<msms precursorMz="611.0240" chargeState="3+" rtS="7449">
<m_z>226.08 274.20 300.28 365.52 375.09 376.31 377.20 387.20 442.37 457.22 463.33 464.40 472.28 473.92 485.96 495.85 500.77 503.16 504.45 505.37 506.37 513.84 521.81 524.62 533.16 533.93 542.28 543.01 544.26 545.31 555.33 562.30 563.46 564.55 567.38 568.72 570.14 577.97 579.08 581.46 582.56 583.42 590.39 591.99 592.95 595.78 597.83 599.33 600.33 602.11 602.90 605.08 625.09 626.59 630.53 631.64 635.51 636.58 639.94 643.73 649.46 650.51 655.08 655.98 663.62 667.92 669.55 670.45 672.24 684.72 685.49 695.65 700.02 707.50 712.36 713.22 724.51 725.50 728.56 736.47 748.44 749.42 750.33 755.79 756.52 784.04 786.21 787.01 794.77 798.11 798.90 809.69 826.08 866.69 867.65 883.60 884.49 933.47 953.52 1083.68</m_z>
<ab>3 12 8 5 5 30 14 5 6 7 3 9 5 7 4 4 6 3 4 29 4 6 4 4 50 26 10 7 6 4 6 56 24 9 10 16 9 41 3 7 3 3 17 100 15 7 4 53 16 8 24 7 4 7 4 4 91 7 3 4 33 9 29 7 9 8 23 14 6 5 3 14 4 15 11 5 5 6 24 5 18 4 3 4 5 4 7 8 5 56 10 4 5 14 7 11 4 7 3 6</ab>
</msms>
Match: (tmt)-GSEPLGISIVSGEK(tmt), probability 99%
Mods: a TMT 6/10/11-plex tag on the N-terminus and a TMT 6/10/11-plex tag on K14; Elemental formula: C75[13C]8H141N17[15N]2O26; Calculated mass: 1830.0504 Da; Share of listed intensity explained: 38%; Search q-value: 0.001; Observed mass: 1830.050 Da; Stretches of unproven order: G1-I7, S8-I9
Assigned peaks: 376.31 -> y1, 505.37 -> y2, 506.37 -> y2 iso1, 542.28 -> b9++, 562.30 -> y3, 563.46 -> y3 iso1, 591.99 -> b10++, 635.51 -> b11++, 649.46 -> y4, 650.51 -> y4 iso1, 655.08 -> b12-H2O++, 728.56 -> b13++, 748.44 -> y5, 749.42 -> y5 iso1, 883.60 -> b7, 884.49 -> b7 iso1, 1083.68 -> b9

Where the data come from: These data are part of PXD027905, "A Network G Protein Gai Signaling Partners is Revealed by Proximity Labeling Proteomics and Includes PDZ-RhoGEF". The sample analysed here came from Homo sapiens. Digestion protease: trypsin. Acquired on Orbitrap Fusion with CID. Fragment m/z values are accurate only to about 0.5.